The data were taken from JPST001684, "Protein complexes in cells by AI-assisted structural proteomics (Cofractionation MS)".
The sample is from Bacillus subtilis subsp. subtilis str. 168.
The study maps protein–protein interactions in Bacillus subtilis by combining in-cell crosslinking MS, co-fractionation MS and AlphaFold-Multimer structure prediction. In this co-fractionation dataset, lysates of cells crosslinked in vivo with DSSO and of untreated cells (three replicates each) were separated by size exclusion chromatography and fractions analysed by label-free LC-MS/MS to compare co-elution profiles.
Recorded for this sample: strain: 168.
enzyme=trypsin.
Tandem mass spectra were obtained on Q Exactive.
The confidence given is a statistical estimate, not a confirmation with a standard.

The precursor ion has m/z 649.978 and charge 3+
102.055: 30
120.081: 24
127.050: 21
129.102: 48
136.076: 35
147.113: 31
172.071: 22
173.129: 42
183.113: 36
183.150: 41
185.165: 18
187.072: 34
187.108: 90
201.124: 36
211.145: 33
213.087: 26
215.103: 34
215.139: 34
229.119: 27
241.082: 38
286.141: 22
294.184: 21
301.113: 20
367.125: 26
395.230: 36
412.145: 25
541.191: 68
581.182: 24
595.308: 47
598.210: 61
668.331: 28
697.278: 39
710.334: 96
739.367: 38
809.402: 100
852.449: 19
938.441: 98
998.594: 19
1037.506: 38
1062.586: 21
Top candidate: (-17.03)-QEGNEGVLTVEVDAETFK
Confidence: 0.99
Mods: cyclisation to pyroglutamate on the N-terminus | Calculated monoisotopic mass: 1946.9109 Da | Bond coverage: 13 of 17 | Protein match: Trigger factor (tig, P80698) | Taxon: Bacillus subtilis | Stretches of unproven order: Q1-E2, G3-N4, L8-T9, A14-E15
Peaks accounted for:
102.055: 30 (imm(E))
120.081: 24 (imm(F))
127.050: 21 (?)
129.102: 48 (y1-H2O)
136.076: 35 (?)
147.113: 31 (y1)
172.071: 22 (int. GN)
173.129: 42 (int. TV-CO)
183.113: 36 (int. TV-H2O)
183.150: 41 (?)
185.165: 18 (?)
187.072: 34 (int. EG)
187.108: 90 (int. VD-CO)
201.124: 36 (int. TV)
211.145: 33 (?)
213.087: 26 (a2)
215.103: 34 (int. VD)
215.139: 34 (int. LT)
229.119: 27 (int. VE)
241.082: 38 (b2)
286.141: 22 (int. EGV)
294.184: 21 (y2)
301.113: 20 (int. EGN)
367.125: 26 (?)
395.230: 36 (y3)
412.145: 25 (b4)
541.191: 68 (b5)
581.182: 24 (b6-NH3)
595.308: 47 (y5)
598.210: 61 (b6)
668.331: 28 (?)
697.278: 39 (b7)
710.334: 96 (y6)
739.367: 38 (?)
809.402: 100 (y7)
852.449: 19 (?)
938.441: 98 (y8)
998.594: 19 (?)
1037.506: 38 (y9)
1062.586: 21 (?)